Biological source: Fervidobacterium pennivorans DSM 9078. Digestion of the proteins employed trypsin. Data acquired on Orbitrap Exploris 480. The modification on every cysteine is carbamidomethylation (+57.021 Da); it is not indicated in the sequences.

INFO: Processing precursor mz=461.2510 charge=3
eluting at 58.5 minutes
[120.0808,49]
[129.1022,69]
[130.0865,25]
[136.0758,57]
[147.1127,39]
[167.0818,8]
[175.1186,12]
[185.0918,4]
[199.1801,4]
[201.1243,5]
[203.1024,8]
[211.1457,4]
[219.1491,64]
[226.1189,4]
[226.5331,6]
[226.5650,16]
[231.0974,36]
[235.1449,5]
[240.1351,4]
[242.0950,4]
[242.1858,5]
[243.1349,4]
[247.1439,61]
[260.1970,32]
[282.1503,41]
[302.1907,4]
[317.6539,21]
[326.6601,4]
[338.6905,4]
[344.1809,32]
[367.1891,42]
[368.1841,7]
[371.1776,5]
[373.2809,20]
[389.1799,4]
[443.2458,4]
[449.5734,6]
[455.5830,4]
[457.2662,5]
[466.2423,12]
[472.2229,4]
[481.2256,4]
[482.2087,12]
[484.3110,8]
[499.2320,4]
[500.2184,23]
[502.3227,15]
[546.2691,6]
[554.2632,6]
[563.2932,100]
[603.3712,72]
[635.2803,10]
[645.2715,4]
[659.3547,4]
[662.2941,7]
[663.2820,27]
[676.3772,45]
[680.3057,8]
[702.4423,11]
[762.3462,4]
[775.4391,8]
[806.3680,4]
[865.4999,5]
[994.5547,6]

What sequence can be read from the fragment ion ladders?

The precursor has m/z 461.2510 and charge 3+, which gives a neutral mass of 1380.731 Da.

y series, reading in from the C-terminus, initial value water plus a proton (19.018):
y1 147.1127: +128.0949 = K
y2 260.1970: +113.0843 = L/I
y3 373.2809: +113.0839 = L/I
y4 502.3227: +129.0418 = E
y5 603.3712: +101.0485 = T
y6 702.4423: +99.0711 = V
y7 865.4999: +163.0576 = Y
y8 994.5547: +129.0548 = E
Spacing between the final y ion and MH+: 387.18 = a stretch that the mass alone does not identify

These singly charged ions give only part of the sequence: [387.18 Da]EYVTELLK. I and L are not distinguished.

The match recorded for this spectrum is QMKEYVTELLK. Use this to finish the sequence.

387.18 Da is QMK, whose residues add up to 387.194.
Its calculated mass is 1380.732 Da, and the precursor gives 1380.731.

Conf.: near certain, 99%
Ion assignments:
* 129.1022 = y1-H2O
* 130.0865 = y1-NH3
* 136.0758 = imm. Y
* 147.1127 = y1
* 242.0950 = b2-H2O
* 242.1858 = y2-H2O
* 260.1970 = y2
* 302.1907 = y5^2+
* 344.1809 = internal-TEL
* 371.1776 = b3-NH3
* 373.2809 = y3
* 457.2662 = internal-TELL
* 484.3110 = y4-H2O
* 499.2320 = b4-H2O
* 500.2184 = b4-NH3
* 502.3227 = y4
* 603.3712 = y5
* 662.2941 = b5-H2O
* 663.2820 = b5-NH3
* 680.3057 = b5
* 702.4423 = y6
* 762.3462 = b6-NH3
* 865.4999 = y7
* 994.5547 = y8